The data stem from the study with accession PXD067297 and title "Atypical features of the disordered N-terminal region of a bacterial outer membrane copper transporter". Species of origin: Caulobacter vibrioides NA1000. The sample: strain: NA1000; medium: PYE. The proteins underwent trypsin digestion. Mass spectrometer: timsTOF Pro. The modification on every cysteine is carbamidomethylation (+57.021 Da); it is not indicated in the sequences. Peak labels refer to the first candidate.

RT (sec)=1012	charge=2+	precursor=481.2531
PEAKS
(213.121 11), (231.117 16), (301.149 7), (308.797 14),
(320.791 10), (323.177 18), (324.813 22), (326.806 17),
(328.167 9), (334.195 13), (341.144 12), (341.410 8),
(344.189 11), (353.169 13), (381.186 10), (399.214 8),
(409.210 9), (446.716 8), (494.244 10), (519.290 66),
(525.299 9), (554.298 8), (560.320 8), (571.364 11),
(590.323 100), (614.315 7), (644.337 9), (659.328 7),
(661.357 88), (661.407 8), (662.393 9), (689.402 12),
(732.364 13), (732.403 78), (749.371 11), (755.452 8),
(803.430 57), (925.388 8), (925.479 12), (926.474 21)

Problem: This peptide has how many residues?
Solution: 11 residues in total.

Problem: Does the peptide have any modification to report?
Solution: Modifications to report: none.

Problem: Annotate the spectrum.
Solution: 590.32: y6+, 661.36: y7+, 732.40: y8+, 519.29: y5+, 803.43: y9+, 644.34: y7-NH3+, 301.15: b4+

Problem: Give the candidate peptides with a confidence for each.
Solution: GTAAAASSLGR
Certainty: high